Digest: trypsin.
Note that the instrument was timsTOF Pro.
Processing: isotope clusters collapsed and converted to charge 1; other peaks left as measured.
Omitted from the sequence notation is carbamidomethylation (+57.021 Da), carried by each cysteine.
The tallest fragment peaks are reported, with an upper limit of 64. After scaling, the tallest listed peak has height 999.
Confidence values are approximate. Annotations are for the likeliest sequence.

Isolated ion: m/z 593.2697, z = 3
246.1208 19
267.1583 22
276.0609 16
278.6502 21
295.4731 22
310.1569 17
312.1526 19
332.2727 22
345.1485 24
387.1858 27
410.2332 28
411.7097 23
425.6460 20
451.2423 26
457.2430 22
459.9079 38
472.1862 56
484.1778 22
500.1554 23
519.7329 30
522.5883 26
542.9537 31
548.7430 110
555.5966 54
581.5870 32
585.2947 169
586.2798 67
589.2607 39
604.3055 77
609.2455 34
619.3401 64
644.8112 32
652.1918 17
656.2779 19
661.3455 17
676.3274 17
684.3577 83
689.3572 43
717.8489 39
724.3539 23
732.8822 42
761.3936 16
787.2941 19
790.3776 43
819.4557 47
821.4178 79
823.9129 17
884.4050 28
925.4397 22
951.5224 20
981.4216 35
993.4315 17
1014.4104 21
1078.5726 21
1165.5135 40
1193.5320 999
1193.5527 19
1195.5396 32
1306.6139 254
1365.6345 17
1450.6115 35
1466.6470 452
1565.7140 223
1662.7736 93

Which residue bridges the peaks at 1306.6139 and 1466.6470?
The separation is 160.0331, consistent with cysteine (C) with carbamidomethylation at residue mass 160.0306.

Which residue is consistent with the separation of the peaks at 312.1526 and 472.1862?
A difference of 160.0336 is observed; it matches cysteine (C) with carbamidomethylation, residue mass 160.0306.

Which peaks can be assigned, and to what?
585.2947 -> y4 | 684.3577 -> y5 | 821.4178 -> y6 | 548.7430 -> y8(2+) | 1193.5320 -> y9 | 1306.6139 -> y10 | 1466.6470 -> y11 | 1565.7140 -> y12 | 1662.7736 -> y13 | 312.1526 -> b3 | 472.1862 -> b4 | 644.8112 -> y10-H2O(2+) | 609.2455 -> int PCDHV

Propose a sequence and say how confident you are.
DPVCLPCDHVHCLR
Posterior probability: 99%

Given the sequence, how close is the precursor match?
m/z calculated: 593.2692. Resulting error: +0.8 ppm.